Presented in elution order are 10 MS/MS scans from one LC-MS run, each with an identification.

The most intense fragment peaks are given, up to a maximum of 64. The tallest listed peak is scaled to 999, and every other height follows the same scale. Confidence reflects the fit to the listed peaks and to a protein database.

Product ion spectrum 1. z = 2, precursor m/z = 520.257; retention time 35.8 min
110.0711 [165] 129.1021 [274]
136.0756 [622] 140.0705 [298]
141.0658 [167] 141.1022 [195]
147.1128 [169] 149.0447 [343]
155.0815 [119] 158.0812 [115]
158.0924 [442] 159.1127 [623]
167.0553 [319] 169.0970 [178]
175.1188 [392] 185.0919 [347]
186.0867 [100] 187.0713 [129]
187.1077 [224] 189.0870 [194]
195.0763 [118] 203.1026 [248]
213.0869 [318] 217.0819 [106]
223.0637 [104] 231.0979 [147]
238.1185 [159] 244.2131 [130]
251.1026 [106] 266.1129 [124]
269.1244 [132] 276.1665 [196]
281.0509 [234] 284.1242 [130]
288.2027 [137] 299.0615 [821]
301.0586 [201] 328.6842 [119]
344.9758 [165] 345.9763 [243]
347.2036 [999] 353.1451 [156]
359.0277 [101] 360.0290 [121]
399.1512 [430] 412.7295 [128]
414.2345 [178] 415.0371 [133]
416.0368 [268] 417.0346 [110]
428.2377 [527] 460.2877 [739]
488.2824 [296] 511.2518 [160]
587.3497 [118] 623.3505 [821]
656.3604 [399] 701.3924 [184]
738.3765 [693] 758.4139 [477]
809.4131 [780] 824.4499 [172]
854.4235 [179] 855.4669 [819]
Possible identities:
1. ETADYIATR, 99%
Annotated peaks:
110.0711 [165][none] 129.1021 [274][none]
136.0756 [622][imm Y] 140.0705 [298][none]
141.0658 [167][none] 141.1022 [195][none]
147.1128 [169][none] 149.0447 [343][none]
155.0815 [119][none] 158.0812 [115][none]
158.0924 [442][y1-NH3] 159.1127 [623][none]
167.0553 [319][none] 169.0970 [178][none]
175.1188 [392][y1] 185.0919 [347][none]
186.0867 [100][none] 187.0713 [129][none]
187.1077 [224][none] 189.0870 [194][none]
195.0763 [118][none] 203.1026 [248][a2]
213.0869 [318][b2-H2O] 217.0819 [106][none]
223.0637 [104][none] 231.0979 [147][b2]
238.1185 [159][none] 244.2131 [130][none]
251.1026 [106][none] 266.1129 [124][none]
269.1244 [132][none] 276.1665 [196][y2]
281.0509 [234][none] 284.1242 [130][b3-H2O]
288.2027 [137][none] 299.0615 [821][none]
301.0586 [201][none] 328.6842 [119][none]
344.9758 [165][none] 345.9763 [243][none]
347.2036 [999][y3] 353.1451 [156][none]
359.0277 [101][none] 360.0290 [121][none]
399.1512 [430][b4-H2O] 412.7295 [128][none]
414.2345 [178][none] 415.0371 [133][none]
416.0368 [268][none] 417.0346 [110][none]
428.2377 [527][none] 460.2877 [739][y4]
488.2824 [296][none] 511.2518 [160][precursor-H2O²⁺]
587.3497 [118][none] 623.3505 [821][y5]
656.3604 [399][none] 701.3924 [184][none]
738.3765 [693][y6] 758.4139 [477][none]
809.4131 [780][y7] 824.4499 [172][none]
854.4235 [179][none] 855.4669 [819][none]
Further peaks fit a co-eluting peptide: NAPGNVAEIR, charge 2, m/z 520.78; its peaks: 186.0867 is b2 | 288.2027 is y2 | 488.2824 is y4 | 587.3497 is y5 | 701.3924 is y6 | 758.4139 is y7 | 855.4669 is y8

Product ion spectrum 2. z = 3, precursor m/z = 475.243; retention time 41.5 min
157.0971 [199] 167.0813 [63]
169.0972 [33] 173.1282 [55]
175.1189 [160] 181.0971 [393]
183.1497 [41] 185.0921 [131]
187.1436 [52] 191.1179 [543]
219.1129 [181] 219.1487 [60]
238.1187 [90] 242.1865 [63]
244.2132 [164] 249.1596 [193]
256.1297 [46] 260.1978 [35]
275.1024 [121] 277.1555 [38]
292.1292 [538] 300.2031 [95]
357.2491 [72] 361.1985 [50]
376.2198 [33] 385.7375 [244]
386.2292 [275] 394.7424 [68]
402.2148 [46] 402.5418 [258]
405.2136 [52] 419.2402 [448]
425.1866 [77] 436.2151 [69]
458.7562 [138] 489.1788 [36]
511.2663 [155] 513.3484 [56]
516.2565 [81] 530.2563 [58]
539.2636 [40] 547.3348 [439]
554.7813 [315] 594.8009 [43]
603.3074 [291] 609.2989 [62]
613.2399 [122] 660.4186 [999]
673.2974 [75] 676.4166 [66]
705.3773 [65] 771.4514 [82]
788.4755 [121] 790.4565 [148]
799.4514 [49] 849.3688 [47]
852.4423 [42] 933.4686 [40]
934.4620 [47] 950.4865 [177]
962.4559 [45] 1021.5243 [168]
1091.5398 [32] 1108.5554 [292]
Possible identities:
1. FAPSAC(+57.02)NYRPIK, 99%
Annotated peaks:
157.0971 [199][none] 167.0813 [63][none]
169.0972 [33][none] 173.1282 [55][none]
175.1189 [160][none] 181.0971 [393][none]
183.1497 [41][none] 185.0921 [131][none]
187.1436 [52][none] 191.1179 [543][a2]
219.1129 [181][b2] 219.1487 [60][none]
238.1187 [90][internal APS-H2O] 242.1865 [63][y2-H2O]
244.2132 [164][none] 249.1596 [193][none]
256.1297 [46][internal APS] 260.1978 [35][y2]
275.1024 [121][none] 277.1555 [38][none]
292.1292 [538][none] 300.2031 [95][none]
357.2491 [72][y3] 361.1985 [50][none]
376.2198 [33][none] 385.7375 [244][none]
386.2292 [275][none] 394.7424 [68][none]
402.2148 [46][none] 402.5418 [258][y10³⁺]
405.2136 [52][none] 419.2402 [448][none]
425.1866 [77][none] 436.2151 [69][none]
458.7562 [138][none] 489.1788 [36][none]
511.2663 [155][y8²⁺] 513.3484 [56][y4]
516.2565 [81][none] 530.2563 [58][none]
539.2636 [40][none] 547.3348 [439][none]
554.7813 [315][y9²⁺] 594.8009 [43][none]
603.3074 [291][y10²⁺] 609.2989 [62][none]
613.2399 [122][none] 660.4186 [999][none]
673.2974 [75][none] 676.4166 [66][y5]
705.3773 [65][none] 771.4514 [82][none]
788.4755 [121][none] 790.4565 [148][y6]
799.4514 [49][none] 849.3688 [47][none]
852.4423 [42][none] 933.4686 [40][y7-NH3]
934.4620 [47][none] 950.4865 [177][y7]
962.4559 [45][none] 1021.5243 [168][y8]
1091.5398 [32][none] 1108.5554 [292][y9]

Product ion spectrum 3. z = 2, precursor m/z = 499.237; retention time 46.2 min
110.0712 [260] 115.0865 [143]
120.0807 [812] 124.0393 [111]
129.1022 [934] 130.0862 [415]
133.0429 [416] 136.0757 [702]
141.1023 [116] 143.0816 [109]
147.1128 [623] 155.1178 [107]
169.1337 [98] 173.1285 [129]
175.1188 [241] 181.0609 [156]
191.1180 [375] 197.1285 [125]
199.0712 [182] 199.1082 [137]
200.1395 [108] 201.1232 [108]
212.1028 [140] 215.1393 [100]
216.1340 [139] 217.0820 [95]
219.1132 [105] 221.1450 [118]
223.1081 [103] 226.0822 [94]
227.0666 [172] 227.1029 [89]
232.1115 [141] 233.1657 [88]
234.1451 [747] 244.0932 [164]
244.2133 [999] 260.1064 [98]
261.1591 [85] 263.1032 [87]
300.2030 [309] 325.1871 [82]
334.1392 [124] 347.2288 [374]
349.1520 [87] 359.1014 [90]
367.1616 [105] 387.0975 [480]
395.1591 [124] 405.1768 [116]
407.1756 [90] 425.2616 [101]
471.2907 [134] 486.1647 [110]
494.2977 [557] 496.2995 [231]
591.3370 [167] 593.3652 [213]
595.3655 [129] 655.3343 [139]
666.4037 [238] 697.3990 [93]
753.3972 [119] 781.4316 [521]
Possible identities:
1. EDC(+57.02)VFLSK, 99%
Annotated peaks:
110.0712 [260][none] 115.0865 [143][none]
120.0807 [812][imm F] 124.0393 [111][none]
129.1022 [934][y1-H2O] 130.0862 [415][y1-NH3]
133.0429 [416][imm C(cam)] 136.0757 [702][none]
141.1023 [116][none] 143.0816 [109][none]
147.1128 [623][y1] 155.1178 [107][none]
169.1337 [98][none] 173.1285 [129][none]
175.1188 [241][none] 181.0609 [156][none]
191.1180 [375][none] 197.1285 [125][none]
199.0712 [182][none] 199.1082 [137][none]
200.1395 [108][none] 201.1232 [108][none]
212.1028 [140][none] 215.1393 [100][none]
216.1340 [139][y2-H2O] 217.0820 [95][a2]
219.1132 [105][none] 221.1450 [118][none]
223.1081 [103][none] 226.0822 [94][none]
227.0666 [172][b2-H2O] 227.1029 [89][none]
232.1115 [141][none] 233.1657 [88][none]
234.1451 [747][y2] 244.0932 [164][none]
244.2133 [999][none] 260.1064 [98][none]
261.1591 [85][none] 263.1032 [87][none]
300.2030 [309][none] 325.1871 [82][none]
334.1392 [124][none] 347.2288 [374][y3]
349.1520 [87][none] 359.1014 [90][none]
367.1616 [105][none] 387.0975 [480][b3-H2O]
395.1591 [124][none] 405.1768 [116][none]
407.1756 [90][internal C(+57.02)VF] 425.2616 [101][none]
471.2907 [134][none] 486.1647 [110][b4-H2O]
494.2977 [557][y4] 496.2995 [231][none]
591.3370 [167][none] 593.3652 [213][y5]
595.3655 [129][none] 655.3343 [139][none]
666.4037 [238][none] 697.3990 [93][none]
753.3972 [119][y6] 781.4316 [521][none]

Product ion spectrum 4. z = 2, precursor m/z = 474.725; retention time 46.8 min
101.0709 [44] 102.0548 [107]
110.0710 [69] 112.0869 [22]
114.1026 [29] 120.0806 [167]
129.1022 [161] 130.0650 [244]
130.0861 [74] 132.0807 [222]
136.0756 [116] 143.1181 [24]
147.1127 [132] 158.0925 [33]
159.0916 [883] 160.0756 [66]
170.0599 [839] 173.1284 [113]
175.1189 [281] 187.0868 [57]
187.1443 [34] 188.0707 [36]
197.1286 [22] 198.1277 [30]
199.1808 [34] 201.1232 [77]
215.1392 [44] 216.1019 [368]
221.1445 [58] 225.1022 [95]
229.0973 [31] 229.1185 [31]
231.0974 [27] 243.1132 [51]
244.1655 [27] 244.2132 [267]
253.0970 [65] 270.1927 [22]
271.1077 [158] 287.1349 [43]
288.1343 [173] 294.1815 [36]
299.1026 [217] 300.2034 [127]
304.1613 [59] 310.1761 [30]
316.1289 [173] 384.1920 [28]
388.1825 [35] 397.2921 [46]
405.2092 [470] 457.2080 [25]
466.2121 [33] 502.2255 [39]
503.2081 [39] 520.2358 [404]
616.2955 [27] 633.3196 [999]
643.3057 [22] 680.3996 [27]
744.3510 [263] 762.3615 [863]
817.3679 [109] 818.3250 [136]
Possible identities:
1. WEIDTER, 99%
Annotated peaks:
101.0709 [44][none] 102.0548 [107][imm E]
110.0710 [69][none] 112.0869 [22][imm R-NH3]
114.1026 [29][none] 120.0806 [167][none]
129.1022 [161][none] 130.0650 [244][none]
130.0861 [74][none] 132.0807 [222][none]
136.0756 [116][none] 143.1181 [24][none]
147.1127 [132][none] 158.0925 [33][y1-NH3]
159.0916 [883][imm W] 160.0756 [66][none]
170.0599 [839][none] 173.1284 [113][none]
175.1189 [281][y1] 187.0868 [57][none]
187.1443 [34][none] 188.0707 [36][none]
197.1286 [22][none] 198.1277 [30][none]
199.1808 [34][none] 201.1232 [77][internal ID-CO]
215.1392 [44][none] 216.1019 [368][none]
221.1445 [58][none] 225.1022 [95][none]
229.0973 [31][none] 229.1185 [31][internal ID]
231.0974 [27][internal TE] 243.1132 [51][none]
244.1655 [27][none] 244.2132 [267][none]
253.0970 [65][none] 270.1927 [22][none]
271.1077 [158][none] 287.1349 [43][y2-NH3]
288.1343 [173][a2] 294.1815 [36][none]
299.1026 [217][none] 300.2034 [127][none]
304.1613 [59][y2] 310.1761 [30][none]
316.1289 [173][b2] 384.1920 [28][none]
388.1825 [35][y3-NH3] 397.2921 [46][none]
405.2092 [470][y3] 457.2080 [25][none]
466.2121 [33][precursor-NH3²⁺] 502.2255 [39][y4-H2O]
503.2081 [39][y4-NH3] 520.2358 [404][y4]
616.2955 [27][y5-NH3] 633.3196 [999][y5]
643.3057 [22][none] 680.3996 [27][none]
744.3510 [263][y6-H2O] 762.3615 [863][y6]
817.3679 [109][none] 818.3250 [136][none]

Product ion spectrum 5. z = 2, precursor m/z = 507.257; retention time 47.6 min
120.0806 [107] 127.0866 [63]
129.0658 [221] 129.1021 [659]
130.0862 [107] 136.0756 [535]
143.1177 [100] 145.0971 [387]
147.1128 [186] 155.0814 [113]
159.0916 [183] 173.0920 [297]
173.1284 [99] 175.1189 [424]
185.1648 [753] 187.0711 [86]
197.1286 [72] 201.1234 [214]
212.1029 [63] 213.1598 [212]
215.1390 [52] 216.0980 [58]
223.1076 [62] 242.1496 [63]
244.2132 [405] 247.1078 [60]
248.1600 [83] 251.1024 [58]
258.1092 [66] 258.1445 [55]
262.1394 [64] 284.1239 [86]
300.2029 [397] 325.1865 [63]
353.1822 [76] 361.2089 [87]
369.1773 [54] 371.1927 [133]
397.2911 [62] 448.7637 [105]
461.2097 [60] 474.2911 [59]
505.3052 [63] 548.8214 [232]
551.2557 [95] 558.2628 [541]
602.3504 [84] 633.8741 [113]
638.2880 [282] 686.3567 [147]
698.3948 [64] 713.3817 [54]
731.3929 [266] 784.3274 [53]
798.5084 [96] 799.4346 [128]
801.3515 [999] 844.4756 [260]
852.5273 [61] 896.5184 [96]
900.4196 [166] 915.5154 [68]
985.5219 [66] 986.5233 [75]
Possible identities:
1. IVYSFNDR, 99%
Annotated peaks:
120.0806 [107][imm F] 127.0866 [63][none]
129.0658 [221][none] 129.1021 [659][none]
130.0862 [107][none] 136.0756 [535][imm Y]
143.1177 [100][none] 145.0971 [387][none]
147.1128 [186][none] 155.0814 [113][none]
159.0916 [183][none] 173.0920 [297][none]
173.1284 [99][none] 175.1189 [424][y1]
185.1648 [753][a2] 187.0711 [86][none]
197.1286 [72][none] 201.1234 [214][none]
212.1029 [63][none] 213.1598 [212][b2]
215.1390 [52][none] 216.0980 [58][none]
223.1076 [62][none] 242.1496 [63][none]
244.2132 [405][none] 247.1078 [60][none]
248.1600 [83][none] 251.1024 [58][none]
258.1092 [66][none] 258.1445 [55][none]
262.1394 [64][none] 284.1239 [86][none]
300.2029 [397][none] 325.1865 [63][none]
353.1822 [76][none] 361.2089 [87][none]
369.1773 [54][none] 371.1927 [133][none]
397.2911 [62][none] 448.7637 [105][none]
461.2097 [60][none] 474.2911 [59][none]
505.3052 [63][none] 548.8214 [232][none]
551.2557 [95][y4] 558.2628 [541][none]
602.3504 [84][none] 633.8741 [113][none]
638.2880 [282][y5] 686.3567 [147][none]
698.3948 [64][none] 713.3817 [54][none]
731.3929 [266][none] 784.3274 [53][y6-NH3]
798.5084 [96][none] 799.4346 [128][none]
801.3515 [999][y6] 844.4756 [260][none]
852.5273 [61][none] 896.5184 [96][none]
900.4196 [166][y7] 915.5154 [68][none]
985.5219 [66][none] 986.5233 [75][none]

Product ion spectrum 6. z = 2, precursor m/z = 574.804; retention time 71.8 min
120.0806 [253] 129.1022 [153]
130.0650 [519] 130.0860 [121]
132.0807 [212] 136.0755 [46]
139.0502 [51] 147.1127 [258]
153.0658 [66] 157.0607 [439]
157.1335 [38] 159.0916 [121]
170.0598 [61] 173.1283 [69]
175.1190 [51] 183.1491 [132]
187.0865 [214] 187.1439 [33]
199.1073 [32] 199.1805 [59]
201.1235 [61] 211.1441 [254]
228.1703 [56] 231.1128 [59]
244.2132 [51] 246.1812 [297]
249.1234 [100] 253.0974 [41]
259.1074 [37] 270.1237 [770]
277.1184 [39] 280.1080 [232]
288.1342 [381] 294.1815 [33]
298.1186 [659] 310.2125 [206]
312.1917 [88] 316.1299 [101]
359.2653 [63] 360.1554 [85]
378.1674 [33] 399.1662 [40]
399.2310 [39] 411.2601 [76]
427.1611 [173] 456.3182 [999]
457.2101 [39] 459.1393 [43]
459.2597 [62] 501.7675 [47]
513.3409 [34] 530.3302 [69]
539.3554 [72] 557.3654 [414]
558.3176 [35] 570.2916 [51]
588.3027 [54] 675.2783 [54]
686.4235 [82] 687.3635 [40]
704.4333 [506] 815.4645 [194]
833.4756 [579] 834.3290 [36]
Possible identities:
1. EWEFTPLVK, 99%
Annotated peaks:
120.0806 [253][imm F] 129.1022 [153][y1-H2O]
130.0650 [519][none] 130.0860 [121][y1-NH3]
132.0807 [212][none] 136.0755 [46][none]
139.0502 [51][none] 147.1127 [258][y1]
153.0658 [66][none] 157.0607 [439][none]
157.1335 [38][none] 159.0916 [121][imm W]
170.0598 [61][none] 173.1283 [69][none]
175.1190 [51][none] 183.1491 [132][internal PL-CO]
187.0865 [214][none] 187.1439 [33][none]
199.1073 [32][internal TP] 199.1805 [59][none]
201.1235 [61][none] 211.1441 [254][internal PL]
228.1703 [56][y2-H2O] 231.1128 [59][internal FT-H2O]
244.2132 [51][none] 246.1812 [297][y2]
249.1234 [100][internal FT] 253.0974 [41][none]
259.1074 [37][internal EF-H2O] 270.1237 [770][none]
277.1184 [39][internal EF] 280.1080 [232][none]
288.1342 [381][a2] 294.1815 [33][internal TPL-H2O]
298.1186 [659][b2-H2O] 310.2125 [206][internal PLV]
312.1917 [88][internal TPL] 316.1299 [101][b2]
359.2653 [63][y3] 360.1554 [85][internal EFT-H2O]
378.1674 [33][internal EFT] 399.1662 [40][none]
399.2310 [39][none] 411.2601 [76][internal TPLV]
427.1611 [173][b3-H2O] 456.3182 [999][y4]
457.2101 [39][none] 459.1393 [43][none]
459.2597 [62][internal FTPL] 501.7675 [47][y8-NH3²⁺]
513.3409 [34][none] 530.3302 [69][none]
539.3554 [72][y5-H2O] 557.3654 [414][y5]
558.3176 [35][none] 570.2916 [51][none]
588.3027 [54][none] 675.2783 [54][b5-H2O]
686.4235 [82][y6-H2O] 687.3635 [40][none]
704.4333 [506][y6] 815.4645 [194][y7-H2O]
833.4756 [579][y7] 834.3290 [36][none]

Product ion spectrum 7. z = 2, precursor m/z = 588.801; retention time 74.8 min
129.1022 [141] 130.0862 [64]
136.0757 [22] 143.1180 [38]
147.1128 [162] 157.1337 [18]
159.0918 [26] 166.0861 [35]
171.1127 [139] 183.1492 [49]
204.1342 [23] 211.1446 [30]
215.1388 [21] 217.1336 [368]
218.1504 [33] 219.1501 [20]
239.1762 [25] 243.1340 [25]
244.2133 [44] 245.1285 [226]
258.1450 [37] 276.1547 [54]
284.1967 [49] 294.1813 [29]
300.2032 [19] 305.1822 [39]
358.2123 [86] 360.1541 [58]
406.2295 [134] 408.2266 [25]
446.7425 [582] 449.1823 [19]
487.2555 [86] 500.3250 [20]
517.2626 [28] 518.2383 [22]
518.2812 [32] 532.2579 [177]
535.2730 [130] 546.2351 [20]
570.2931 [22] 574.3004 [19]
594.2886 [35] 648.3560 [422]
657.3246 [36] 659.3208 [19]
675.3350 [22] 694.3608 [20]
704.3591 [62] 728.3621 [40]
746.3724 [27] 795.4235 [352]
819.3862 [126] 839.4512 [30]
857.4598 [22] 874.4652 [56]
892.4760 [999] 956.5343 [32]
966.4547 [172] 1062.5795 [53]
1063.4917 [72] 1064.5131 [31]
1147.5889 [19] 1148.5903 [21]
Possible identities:
1. IPFDWLEEK, 99%
Annotated peaks:
129.1022 [141][y1-H2O] 130.0862 [64][y1-NH3]
136.0757 [22][none] 143.1180 [38][none]
147.1128 [162][y1] 157.1337 [18][none]
159.0918 [26][imm W] 166.0861 [35][none]
171.1127 [139][none] 183.1492 [49][a2]
204.1342 [23][none] 211.1446 [30][b2]
215.1388 [21][none] 217.1336 [368][none]
218.1504 [33][none] 219.1501 [20][none]
239.1762 [25][none] 243.1340 [25][none]
244.2133 [44][none] 245.1285 [226][none]
258.1450 [37][y2-H2O] 276.1547 [54][y2]
284.1967 [49][none] 294.1813 [29][none]
300.2032 [19][none] 305.1822 [39][none]
358.2123 [86][b3] 360.1541 [58][none]
406.2295 [134][none] 408.2266 [25][none]
446.7425 [582][none] 449.1823 [19][none]
487.2555 [86][none] 500.3250 [20][none]
517.2626 [28][none] 518.2383 [22][none]
518.2812 [32][y4] 532.2579 [177][y8²⁺]
535.2730 [130][none] 546.2351 [20][none]
570.2931 [22][none] 574.3004 [19][none]
594.2886 [35][none] 648.3560 [422][none]
657.3246 [36][none] 659.3208 [19][b5]
675.3350 [22][none] 694.3608 [20][none]
704.3591 [62][y5] 728.3621 [40][none]
746.3724 [27][none] 795.4235 [352][none]
819.3862 [126][y6] 839.4512 [30][none]
857.4598 [22][none] 874.4652 [56][none]
892.4760 [999][none] 956.5343 [32][none]
966.4547 [172][y7] 1062.5795 [53][none]
1063.4917 [72][none] 1064.5131 [31][none]
1147.5889 [19][none] 1148.5903 [21][none]
Further peaks fit a co-eluting peptide: LGIPFLETSAK, charge 2, m/z 588.34; its peaks: 171.1127 is b2 | 218.1504 is y2 | 284.1967 is b3 | 305.1822 is y3 | 406.2295 is y4 | 535.2730 is y5 | 648.3560 is y6 | 795.4235 is y7 | 892.4760 is y8 | 1062.5795 is y10

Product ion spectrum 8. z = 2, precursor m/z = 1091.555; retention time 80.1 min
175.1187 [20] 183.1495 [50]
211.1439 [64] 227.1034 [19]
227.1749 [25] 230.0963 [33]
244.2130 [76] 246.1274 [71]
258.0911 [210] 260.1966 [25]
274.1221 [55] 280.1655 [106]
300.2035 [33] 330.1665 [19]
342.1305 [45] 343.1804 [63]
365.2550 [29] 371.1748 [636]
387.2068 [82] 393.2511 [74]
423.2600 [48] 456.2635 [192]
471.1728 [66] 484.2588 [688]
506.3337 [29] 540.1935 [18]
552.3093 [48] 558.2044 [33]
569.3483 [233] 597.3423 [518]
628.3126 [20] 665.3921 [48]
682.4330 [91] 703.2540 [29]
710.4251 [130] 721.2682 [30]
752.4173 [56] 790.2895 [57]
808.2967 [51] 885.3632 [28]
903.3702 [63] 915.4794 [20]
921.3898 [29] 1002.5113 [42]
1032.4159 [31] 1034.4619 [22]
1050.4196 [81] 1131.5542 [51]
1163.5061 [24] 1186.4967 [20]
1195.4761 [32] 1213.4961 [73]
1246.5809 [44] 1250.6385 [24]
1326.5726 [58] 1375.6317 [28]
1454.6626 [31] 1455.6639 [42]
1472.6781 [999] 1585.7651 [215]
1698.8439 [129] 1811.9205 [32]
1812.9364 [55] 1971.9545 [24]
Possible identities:
1. LPC(+57.02)IIIPEDESYSIEYIK, 99%
Annotated peaks:
175.1187 [20][none] 183.1495 [50][a2]
211.1439 [64][b2] 227.1034 [19][internal PE]
227.1749 [25][internal II] 230.0963 [33][internal PC(+57.02)-CO]
244.2130 [76][none] 246.1274 [71][internal C(+57.02)I-CO]
258.0911 [210][internal PC(+57.02)] 260.1966 [25][y2]
274.1221 [55][internal C(+57.02)I] 280.1655 [106][none]
300.2035 [33][none] 330.1665 [19][internal SIE]
342.1305 [45][internal PED] 343.1804 [63][a3]
365.2550 [29][none] 371.1748 [636][b3]
387.2068 [82][internal C(+57.02)II] 393.2511 [74][none]
423.2600 [48][y3] 456.2635 [192][a4]
471.1728 [66][internal PEDE] 484.2588 [688][b4]
506.3337 [29][none] 540.1935 [18][none]
552.3093 [48][none] 558.2044 [33][internal PEDES]
569.3483 [233][a5] 597.3423 [518][b5]
628.3126 [20][none] 665.3921 [48][y5]
682.4330 [91][a6] 703.2540 [29][none]
710.4251 [130][b6] 721.2682 [30][internal PEDESY]
752.4173 [56][y6] 790.2895 [57][none]
808.2967 [51][none] 885.3632 [28][none]
903.3702 [63][none] 915.4794 [20][y7]
921.3898 [29][none] 1002.5113 [42][y8]
1032.4159 [31][none] 1034.4619 [22][none]
1050.4196 [81][none] 1131.5542 [51][y9]
1163.5061 [24][none] 1186.4967 [20][none]
1195.4761 [32][none] 1213.4961 [73][none]
1246.5809 [44][y10] 1250.6385 [24][none]
1326.5726 [58][none] 1375.6317 [28][y11]
1454.6626 [31][y12-H2O] 1455.6639 [42][y12-NH3]
1472.6781 [999][y12] 1585.7651 [215][y13]
1698.8439 [129][y14] 1811.9205 [32][y15]
1812.9364 [55][y15 iso1] 1971.9545 [24][y16]

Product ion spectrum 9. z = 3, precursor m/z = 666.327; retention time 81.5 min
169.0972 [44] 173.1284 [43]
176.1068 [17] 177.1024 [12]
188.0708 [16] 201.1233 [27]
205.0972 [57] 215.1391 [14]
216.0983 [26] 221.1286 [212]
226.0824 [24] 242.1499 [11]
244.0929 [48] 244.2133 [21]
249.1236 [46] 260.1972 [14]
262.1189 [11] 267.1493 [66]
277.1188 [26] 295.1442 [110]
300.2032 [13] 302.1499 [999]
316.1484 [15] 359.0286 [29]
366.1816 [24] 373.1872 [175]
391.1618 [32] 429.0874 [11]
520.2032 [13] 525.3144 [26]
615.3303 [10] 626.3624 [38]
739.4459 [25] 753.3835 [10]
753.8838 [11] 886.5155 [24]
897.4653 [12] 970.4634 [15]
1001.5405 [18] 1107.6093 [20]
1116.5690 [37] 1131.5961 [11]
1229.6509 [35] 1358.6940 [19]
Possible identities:
1. TFNEFELDDFLTHQLK, 99%
Annotated peaks:
169.0972 [44][none] 173.1284 [43][none]
176.1068 [17][none] 177.1024 [12][none]
188.0708 [16][none] 201.1233 [27][none]
205.0972 [57][none] 215.1391 [14][none]
216.0983 [26][none] 221.1286 [212][a2]
226.0824 [24][none] 242.1499 [11][none]
244.0929 [48][none] 244.2133 [21][none]
249.1236 [46][b2] 260.1972 [14][y2]
262.1189 [11][none] 267.1493 [66][none]
277.1188 [26][none] 295.1442 [110][none]
300.2032 [13][none] 302.1499 [999][none]
316.1484 [15][none] 359.0286 [29][none]
366.1816 [24][none] 373.1872 [175][none]
391.1618 [32][internal FNE] 429.0874 [11][none]
520.2032 [13][internal NEFE] 525.3144 [26][y4]
615.3303 [10][y10²⁺] 626.3624 [38][y5]
739.4459 [25][y6] 753.3835 [10][y12²⁺]
753.8838 [11][y12²⁺ iso1] 886.5155 [24][y7]
897.4653 [12][none] 970.4634 [15][none]
1001.5405 [18][y8] 1107.6093 [20][none]
1116.5690 [37][y9] 1131.5961 [11][none]
1229.6509 [35][y10] 1358.6940 [19][y11]

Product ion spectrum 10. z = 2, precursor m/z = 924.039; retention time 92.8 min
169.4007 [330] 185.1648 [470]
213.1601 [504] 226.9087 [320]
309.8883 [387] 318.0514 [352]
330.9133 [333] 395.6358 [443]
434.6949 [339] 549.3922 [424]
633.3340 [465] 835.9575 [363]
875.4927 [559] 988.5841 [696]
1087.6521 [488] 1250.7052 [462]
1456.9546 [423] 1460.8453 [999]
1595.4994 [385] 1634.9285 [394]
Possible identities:
1. LVSSPLYVLFLTLPER, 90%
Annotated peaks:
169.4007 [330][none] 185.1648 [470][a2]
213.1601 [504][b2] 226.9087 [320][none]
309.8883 [387][none] 318.0514 [352][none]
330.9133 [333][none] 395.6358 [443][none]
434.6949 [339][none] 549.3922 [424][none]
633.3340 [465][none] 835.9575 [363][none]
875.4927 [559][y7] 988.5841 [696][y8]
1087.6521 [488][y9] 1250.7052 [462][y10]
1456.9546 [423][none] 1460.8453 [999][y12]
1595.4994 [385][none] 1634.9285 [394][y14]

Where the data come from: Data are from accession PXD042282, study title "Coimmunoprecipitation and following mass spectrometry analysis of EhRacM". The material is from Entamoeba histolytica HM-1:IMSS. The study asks which proteins bind the Rho small GTPase EhRacM, a negative regulator of macropinocytosis in Entamoeba histolytica. HA-tagged EhRacM and an empty HA vector (mock) were expressed in trophozoites, crosslinked, and immunoprecipitated with anti-HA. Three independent co-IP pairs were analysed by shotgun proteomics. Sample conditions: strain: HM-1:IMSS; material: trophozoites; genotype: HA-EhRacM overexpression; treatment: DSP crosslinking; medium: BIS medium; extract: anti-HA co-immunoprecipitation eluate. Proteins were subjected to digestion with trypsin. Mass spectrometer: Orbitrap Fusion Lumos.